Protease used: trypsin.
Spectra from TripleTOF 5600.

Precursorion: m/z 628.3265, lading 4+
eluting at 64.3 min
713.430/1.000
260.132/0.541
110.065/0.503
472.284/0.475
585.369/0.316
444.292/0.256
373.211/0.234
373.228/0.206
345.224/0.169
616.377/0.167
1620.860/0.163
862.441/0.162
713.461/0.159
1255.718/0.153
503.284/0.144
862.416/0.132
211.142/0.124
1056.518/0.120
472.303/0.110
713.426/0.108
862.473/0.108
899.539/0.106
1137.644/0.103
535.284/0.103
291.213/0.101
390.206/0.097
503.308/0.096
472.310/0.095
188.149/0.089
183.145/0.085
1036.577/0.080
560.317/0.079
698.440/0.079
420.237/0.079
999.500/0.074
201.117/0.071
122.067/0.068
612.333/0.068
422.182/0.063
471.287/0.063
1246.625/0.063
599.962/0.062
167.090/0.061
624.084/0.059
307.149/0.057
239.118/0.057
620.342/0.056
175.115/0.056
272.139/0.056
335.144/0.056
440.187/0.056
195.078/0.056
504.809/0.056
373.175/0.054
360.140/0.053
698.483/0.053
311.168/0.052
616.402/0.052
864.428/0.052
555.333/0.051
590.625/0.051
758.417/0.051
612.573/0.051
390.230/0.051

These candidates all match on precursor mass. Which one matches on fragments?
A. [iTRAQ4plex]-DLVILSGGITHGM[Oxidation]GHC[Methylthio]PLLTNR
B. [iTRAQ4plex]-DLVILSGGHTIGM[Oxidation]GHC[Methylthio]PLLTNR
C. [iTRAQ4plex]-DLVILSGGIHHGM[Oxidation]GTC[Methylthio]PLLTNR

B, namely [iTRAQ4plex]-DLVILSGGHTIGM[Oxidation]GHC[Methylthio]PLLTNR.

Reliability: 99%
Peaks accounted for: y6 713.430, b1 260.132, b3 472.284, b4 585.369, a3 444.292, b2 373.228, a2 345.224, y5 616.377, y4 503.284, y7 862.416, int PL 211.142, y9 1056.518, b8 899.539, b10 1137.644, y3 390.206, b9 1036.577, b10-H2O^2 560.317, y8 999.500, b16^3 599.962, y2-NH3 272.139, int C[Methylthio]PL 360.140